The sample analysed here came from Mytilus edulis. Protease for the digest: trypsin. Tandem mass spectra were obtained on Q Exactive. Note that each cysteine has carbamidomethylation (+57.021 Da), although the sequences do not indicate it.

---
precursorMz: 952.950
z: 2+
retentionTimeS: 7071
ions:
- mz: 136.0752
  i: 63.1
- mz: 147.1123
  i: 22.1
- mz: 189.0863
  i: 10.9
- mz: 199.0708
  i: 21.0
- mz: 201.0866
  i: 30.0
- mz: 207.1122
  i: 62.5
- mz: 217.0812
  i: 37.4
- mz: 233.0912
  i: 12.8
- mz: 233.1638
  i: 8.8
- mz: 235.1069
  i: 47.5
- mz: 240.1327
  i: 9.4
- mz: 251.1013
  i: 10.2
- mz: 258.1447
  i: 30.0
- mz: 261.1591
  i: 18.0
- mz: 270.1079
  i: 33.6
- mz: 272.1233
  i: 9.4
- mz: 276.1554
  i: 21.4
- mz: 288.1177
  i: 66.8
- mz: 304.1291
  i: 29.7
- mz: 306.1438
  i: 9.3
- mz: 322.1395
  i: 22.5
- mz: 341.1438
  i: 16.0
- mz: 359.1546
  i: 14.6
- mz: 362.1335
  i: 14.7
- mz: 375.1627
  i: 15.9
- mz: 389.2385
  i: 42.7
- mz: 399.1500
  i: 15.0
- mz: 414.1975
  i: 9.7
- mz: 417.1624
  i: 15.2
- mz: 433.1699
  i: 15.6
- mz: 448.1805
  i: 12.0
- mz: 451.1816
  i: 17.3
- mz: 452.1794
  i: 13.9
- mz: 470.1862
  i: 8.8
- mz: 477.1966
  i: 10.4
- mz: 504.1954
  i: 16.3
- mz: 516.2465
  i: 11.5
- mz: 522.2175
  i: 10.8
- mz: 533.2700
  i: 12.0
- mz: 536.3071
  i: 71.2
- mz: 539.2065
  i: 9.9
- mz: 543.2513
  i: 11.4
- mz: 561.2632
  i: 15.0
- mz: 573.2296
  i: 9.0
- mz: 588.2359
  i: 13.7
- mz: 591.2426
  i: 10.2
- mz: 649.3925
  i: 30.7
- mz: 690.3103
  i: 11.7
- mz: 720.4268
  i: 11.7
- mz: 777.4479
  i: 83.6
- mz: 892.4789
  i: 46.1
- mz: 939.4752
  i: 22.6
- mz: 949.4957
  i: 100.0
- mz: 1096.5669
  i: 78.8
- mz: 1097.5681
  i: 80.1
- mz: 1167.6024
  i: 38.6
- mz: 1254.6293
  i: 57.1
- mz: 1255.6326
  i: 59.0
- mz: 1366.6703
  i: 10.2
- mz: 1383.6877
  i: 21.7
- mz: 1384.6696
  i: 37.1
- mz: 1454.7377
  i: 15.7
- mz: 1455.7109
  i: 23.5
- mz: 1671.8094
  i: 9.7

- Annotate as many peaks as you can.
  y1 = 147.11; y2 = 276.16; y3 = 389.24; y4 = 536.31; y5 = 649.39; y6 = 720.43; y7 = 777.45; y8 = 892.48; y9 = 949.50; y10 = 1096.57; y11 = 1167.60; y12 = 1254.63; y13 = 1383.69; b2 = 235.11; b3 = 322.14; b4 = 451.18; b5 = 522.22; y2-H2O = 258.14; b3-H2O = 304.13; b4-H2O = 433.17; a2 = 207.11; SE-CO internal = 189.09; SE-H2O internal = 199.07; EA internal = 201.09; SE internal = 217.08; YS-H2O internal = 233.09; LF-CO internal = 233.16; YS internal = 251.10; LF internal = 261.16; SEA-H2O internal = 270.11; SEA internal = 288.12; SAF internal = 306.14; AESA internal = 359.15; SEAE internal = 417.16; imm(Y) = 136.08; y10 13C = 1097.57; y12 13C = 1255.63

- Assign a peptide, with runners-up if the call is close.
  AYSEAESAFGN[+0.9840]GALFLEK (0.99)

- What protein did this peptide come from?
  pyruvate carboxylase (MEDL_25754, A0A8S3RTJ0), residues 235 to 252.

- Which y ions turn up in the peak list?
  y1, y2, y3, y4, y5, y6, y7, y8, y9, y10, y11, y12 and y13.